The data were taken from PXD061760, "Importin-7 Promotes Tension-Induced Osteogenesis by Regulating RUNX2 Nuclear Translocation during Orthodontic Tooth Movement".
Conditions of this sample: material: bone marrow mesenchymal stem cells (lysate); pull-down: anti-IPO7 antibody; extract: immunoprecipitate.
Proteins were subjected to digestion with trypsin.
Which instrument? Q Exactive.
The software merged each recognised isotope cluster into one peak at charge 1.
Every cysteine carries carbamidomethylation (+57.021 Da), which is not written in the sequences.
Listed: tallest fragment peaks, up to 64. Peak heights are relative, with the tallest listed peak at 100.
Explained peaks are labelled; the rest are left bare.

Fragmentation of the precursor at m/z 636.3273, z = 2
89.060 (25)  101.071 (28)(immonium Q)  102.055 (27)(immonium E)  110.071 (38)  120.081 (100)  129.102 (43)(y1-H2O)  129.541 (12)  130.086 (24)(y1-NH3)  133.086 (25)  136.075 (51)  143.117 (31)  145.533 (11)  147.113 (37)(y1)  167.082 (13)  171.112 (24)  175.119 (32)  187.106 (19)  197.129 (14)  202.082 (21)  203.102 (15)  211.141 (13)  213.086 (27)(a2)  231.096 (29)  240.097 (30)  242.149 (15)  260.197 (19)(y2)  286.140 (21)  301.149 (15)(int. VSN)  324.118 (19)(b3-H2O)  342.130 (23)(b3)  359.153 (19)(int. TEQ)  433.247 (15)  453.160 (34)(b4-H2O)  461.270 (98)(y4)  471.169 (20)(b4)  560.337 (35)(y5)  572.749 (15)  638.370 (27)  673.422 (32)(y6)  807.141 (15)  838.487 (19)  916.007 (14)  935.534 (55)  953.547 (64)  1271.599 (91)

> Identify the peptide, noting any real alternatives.
[Gln->pyro-Glu]-QETEQLVSNLK (confidence 99%)